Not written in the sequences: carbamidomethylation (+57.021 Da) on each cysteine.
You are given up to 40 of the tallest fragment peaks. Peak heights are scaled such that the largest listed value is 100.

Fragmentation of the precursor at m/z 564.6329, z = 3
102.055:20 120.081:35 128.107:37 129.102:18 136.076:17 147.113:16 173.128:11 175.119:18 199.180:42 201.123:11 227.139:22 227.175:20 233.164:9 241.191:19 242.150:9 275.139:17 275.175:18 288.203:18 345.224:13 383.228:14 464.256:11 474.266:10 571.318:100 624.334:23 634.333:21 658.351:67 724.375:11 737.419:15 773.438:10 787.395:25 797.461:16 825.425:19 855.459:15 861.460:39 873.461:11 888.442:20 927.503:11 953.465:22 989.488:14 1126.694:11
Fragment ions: 175.119 is y1; 288.203 is y2; 345.224 is y3; 474.266 is y4; 571.318 is y5; 658.351 is y6; 787.395 is y7; 888.442 is y8; 989.488 is y9; 227.175 is b2; 199.180 is a2; 102.055 is imm. E; 120.081 is imm. F
What it could be:
#1 LLESFLTTESPEGLR: almost certain
Mods: none
Elemental formula: C75H122N18O26
Calculated mass: 1690.8778 Da
Precursor mass error: -0.5 ppm
Matched intensity: 47%
Order taken from the database: E3-L6

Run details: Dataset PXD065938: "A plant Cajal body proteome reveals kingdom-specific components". Organism(s): Nicotiana benthamiana. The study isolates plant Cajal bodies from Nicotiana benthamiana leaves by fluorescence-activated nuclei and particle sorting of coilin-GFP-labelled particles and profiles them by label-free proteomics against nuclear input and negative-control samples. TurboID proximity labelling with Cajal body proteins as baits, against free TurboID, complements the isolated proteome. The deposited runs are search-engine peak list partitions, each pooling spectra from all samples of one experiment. Sample details: material: leaf nuclear fractions and isolated Cajal bodies; extract: fluorescence-activated sorted nuclei and particles, crosslink reversed; method: label-free, Orbitrap Exploris 480, top20 HCD; pooled peak list. Enzymatic digestion was performed using trypsin. Charge deconvolution was applied to those fragments whose charge was readable.